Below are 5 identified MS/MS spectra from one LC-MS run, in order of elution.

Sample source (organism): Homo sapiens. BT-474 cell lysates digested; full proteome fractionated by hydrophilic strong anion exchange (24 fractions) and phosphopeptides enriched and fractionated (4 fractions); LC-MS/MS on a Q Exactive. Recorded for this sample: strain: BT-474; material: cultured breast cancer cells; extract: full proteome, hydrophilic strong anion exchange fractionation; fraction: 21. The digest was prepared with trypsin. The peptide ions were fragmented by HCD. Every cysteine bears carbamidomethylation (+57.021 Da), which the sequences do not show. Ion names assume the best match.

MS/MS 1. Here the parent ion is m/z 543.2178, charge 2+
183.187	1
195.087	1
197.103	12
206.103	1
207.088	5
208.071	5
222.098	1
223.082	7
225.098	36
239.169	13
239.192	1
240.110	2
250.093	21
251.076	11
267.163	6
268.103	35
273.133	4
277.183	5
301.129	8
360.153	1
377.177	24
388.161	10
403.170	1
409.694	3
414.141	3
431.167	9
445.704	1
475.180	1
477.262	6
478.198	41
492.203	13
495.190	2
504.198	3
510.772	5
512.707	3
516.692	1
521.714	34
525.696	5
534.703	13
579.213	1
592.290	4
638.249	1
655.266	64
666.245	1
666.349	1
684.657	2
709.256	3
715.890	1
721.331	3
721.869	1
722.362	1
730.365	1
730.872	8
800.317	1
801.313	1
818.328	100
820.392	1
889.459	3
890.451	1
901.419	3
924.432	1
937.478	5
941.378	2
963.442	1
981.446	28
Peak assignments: 377.177 [y3], 492.203 [y4], 655.266 [y5], 818.328 [y6], 478.198 [y7^2], 268.103 [b2], 431.167 [b3], 709.256 [b5], 360.153 [y3-17], 475.180 [y4-17], 800.317 [y6-18], 250.093 [b2-18], 240.110 [a2], 403.170 [a3], 534.703 [parent-17^2], 273.133 [int. HY-28], 301.129 [int. HY], 801.313 [y6-18+i]
Suggested sequence: (carb)-SHYYDSDR
ID confidence: 99%
Explained intensity: 58%
Species: Homo sapiens
Order taken from the database: S6-R8

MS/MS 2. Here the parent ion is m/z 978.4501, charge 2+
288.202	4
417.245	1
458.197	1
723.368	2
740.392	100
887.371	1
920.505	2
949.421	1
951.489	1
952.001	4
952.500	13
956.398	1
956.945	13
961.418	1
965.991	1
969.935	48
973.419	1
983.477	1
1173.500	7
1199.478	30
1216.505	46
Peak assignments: 288.202 [y2], 417.245 [y3], 740.392 [y6], 983.477 [y9], 458.197 [b3], 973.419 [b8], 1216.505 [b11], 723.368 [y6-17], 956.398 [b8-17], 1199.478 [b11-17], 969.935 [parent-17^2]
Suggested sequence: (carb)-REESEAVEAGDPPEELR
ID confidence: 90%
Explained intensity: 84%
Species: Homo sapiens
Order taken from the database: R1-E3, S4-E8, A9-D11, P12-E14, L16-R17

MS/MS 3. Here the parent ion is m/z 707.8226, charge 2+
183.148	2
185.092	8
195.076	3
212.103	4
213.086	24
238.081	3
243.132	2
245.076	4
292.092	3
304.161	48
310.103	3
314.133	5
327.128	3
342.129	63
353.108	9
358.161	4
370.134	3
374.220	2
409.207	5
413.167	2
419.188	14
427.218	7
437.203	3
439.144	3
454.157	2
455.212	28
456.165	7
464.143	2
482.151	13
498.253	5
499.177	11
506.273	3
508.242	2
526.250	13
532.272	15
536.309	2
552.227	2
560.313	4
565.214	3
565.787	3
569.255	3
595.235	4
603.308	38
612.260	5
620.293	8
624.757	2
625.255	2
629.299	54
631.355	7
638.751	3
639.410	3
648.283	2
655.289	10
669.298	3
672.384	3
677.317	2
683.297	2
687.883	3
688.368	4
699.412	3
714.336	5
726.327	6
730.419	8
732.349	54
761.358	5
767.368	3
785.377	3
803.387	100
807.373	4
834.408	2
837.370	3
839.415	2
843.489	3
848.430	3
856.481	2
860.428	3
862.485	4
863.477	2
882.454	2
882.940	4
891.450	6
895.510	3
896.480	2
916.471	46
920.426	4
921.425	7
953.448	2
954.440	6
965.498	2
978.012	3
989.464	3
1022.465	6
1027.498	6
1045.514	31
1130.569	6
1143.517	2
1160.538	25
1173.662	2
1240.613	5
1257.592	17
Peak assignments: 304.161 [y2], 419.188 [y3], 532.272 [y4], 603.308 [y5], 732.349 [y6], 803.387 [y7], 916.471 [y8], 1045.514 [y9], 1160.538 [y10], 1257.592 [y11], 629.299 [y11^2], 370.134 [b3], 499.177 [b4], 612.260 [b5], 683.297 [b6], 714.336 [y6-18], 358.161 [y6-17^2], 785.377 [y7-18], 1027.498 [y9-18], 1143.517 [y10-17], 620.293 [y11-18^2], 238.081 [b2-17], 353.108 [b3-17], 482.151 [b4-17], 595.235 [b5-17], 185.092 [int. PD-28], 213.086 [int. PD], 243.132 [int. EL], 245.076 [int. DE], 342.129 [int. PDE], 455.212 [int. PDEL], 526.250 [int. PDELA], 655.289 [int. PDELAE]
Suggested sequence: (carb)-NPDELAEALDER
ID confidence: 99%
Explained intensity: 74%
Species: Homo sapiens
Order taken from the database: E11-R12

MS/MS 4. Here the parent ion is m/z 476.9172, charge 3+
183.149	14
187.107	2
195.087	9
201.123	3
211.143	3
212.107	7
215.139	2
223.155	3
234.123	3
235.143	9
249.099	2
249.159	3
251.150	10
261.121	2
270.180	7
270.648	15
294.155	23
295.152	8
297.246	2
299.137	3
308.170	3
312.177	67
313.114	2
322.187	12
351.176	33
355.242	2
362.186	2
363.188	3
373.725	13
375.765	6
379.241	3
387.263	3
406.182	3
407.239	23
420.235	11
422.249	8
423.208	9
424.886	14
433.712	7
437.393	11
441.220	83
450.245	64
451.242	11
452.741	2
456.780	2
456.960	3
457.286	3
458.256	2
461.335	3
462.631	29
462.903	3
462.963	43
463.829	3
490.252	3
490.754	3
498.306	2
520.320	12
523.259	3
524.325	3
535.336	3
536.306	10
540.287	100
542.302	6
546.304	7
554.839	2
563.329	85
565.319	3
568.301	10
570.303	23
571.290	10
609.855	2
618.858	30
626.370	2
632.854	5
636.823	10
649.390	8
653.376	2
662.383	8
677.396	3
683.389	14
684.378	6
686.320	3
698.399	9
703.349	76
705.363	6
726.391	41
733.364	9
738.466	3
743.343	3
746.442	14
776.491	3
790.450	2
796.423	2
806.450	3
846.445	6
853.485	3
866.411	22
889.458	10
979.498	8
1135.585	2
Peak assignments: 312.177 [y2], 441.220 [y3], 540.287 [y4], 270.648 [y4^2], 703.349 [y5], 866.411 [y6], 433.712 [y6^2], 979.498 [y7], 490.252 [y7^2], 1135.585 [y9], 568.301 [y9^2], 636.823 [y10^2], 424.886 [y10^3], 294.155 [b2], 351.176 [b3], 450.245 [b4], 563.329 [b5], 726.391 [b6], 889.458 [b7], 295.152 [y2-17], 423.208 [y3-18], 212.107 [y3-18^2], 523.259 [y4-17], 686.320 [y5-17], 422.249 [a4], 535.336 [a5], 698.399 [a6], 195.087 [int. HG], 270.180 [int. GVL], 407.239 [int. HGVL], 490.754 [y7^2+i]
Suggested sequence: (carb)-IHGVLYYVEHR
ID confidence: 99%
Explained intensity: 63%
Species: Homo sapiens
Order taken from the database: H10-R11

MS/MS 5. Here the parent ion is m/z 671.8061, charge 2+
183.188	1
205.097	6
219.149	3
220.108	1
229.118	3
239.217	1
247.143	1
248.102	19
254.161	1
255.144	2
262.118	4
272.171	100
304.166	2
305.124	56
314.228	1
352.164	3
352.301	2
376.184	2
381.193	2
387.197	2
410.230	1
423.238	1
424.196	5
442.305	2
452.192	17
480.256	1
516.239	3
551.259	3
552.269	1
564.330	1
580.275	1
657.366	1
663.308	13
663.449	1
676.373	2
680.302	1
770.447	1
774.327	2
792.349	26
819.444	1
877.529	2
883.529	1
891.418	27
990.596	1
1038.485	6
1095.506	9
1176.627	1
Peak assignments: 272.171 [y2], 387.197 [y3], 516.239 [y4], 663.308 [y5], 792.349 [y6], 891.418 [y7], 1038.485 [y8], 1095.506 [y9], 248.102 [b2], 305.124 [b3], 452.192 [b4], 551.259 [b5], 680.302 [b6], 254.161 [y2-18], 255.144 [y2-17], 220.108 [a2], 424.196 [a4], 205.097 [int. FG], 219.149 [int. FV-28], 229.118 [int. VE], 247.143 [int. FV], 304.166 [int. GFV], 352.164 [int. FGF], 376.184 [int. FVE]
Suggested sequence: (carb)-GFGFVEFEDPR
ID confidence: 99%
Explained intensity: 90%
Species: Homo sapiens
Order taken from the database: G1-F2, P10-R11